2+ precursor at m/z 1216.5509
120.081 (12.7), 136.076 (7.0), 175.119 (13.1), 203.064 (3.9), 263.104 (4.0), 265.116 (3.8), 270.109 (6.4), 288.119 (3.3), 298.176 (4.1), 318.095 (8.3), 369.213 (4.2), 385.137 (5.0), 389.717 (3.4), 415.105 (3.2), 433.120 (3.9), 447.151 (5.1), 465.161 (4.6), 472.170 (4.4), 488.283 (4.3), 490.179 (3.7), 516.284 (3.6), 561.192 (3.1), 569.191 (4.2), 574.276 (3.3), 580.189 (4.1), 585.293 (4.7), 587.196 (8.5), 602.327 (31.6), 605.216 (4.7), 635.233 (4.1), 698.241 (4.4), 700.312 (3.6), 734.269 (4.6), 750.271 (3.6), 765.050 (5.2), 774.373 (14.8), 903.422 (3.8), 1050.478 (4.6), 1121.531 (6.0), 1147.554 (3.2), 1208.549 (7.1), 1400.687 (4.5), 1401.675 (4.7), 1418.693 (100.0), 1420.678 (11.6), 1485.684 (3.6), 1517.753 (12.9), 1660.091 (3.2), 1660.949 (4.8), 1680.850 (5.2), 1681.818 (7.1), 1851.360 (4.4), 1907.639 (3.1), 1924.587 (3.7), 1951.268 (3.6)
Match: FN(deam)SDDATYVPISAFEGDNIAER (fairly high, 95%)
Chemical formula: C106H154N26O40
Precursor error: +2.3 ppm
Cleavages seen: 14 of 21
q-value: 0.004
Order not shown by the fragments: F1-N2, S3-D4, A6-T7, P10-I11, G16-D17, I19-E21
Peak assignments:
imm(F) 120.08
imm(Y) 136.08
y1 175.12
int. N(deam)S 203.06
b2 263.10
int. TY 265.12
int. DAT-H2O 270.11
int. DAT 288.12
int. PIS 298.18
int. N(deam)SD 318.10
int. PISA 369.21
int. N(deam)SDD 433.12
b4-H2O 447.15
b4 465.16
y4 488.28
int. PISAF 516.28
b5 580.19
y5-NH3 585.29
y5 602.33
b7-H2O 734.27
y7 774.37
y8 903.42
y9 1050.48
y10 1121.53
y11 1208.55
y13-H2O 1400.69
y13-NH3 1401.68
y13 1418.69
y14 1517.75
y15 1680.85

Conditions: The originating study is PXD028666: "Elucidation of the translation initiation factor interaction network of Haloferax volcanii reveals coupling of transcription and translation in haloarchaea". Sample from Haloferax volcanii. Recorded for this sample: material: cytoplasmic extract, nickel affinity eluate; extract: His6-tag co-affinity isolation, tryptic digest. Enzyme used for proteolysis: trypsin. These are HCD spectra acquired on LTQ Orbitrap Velos.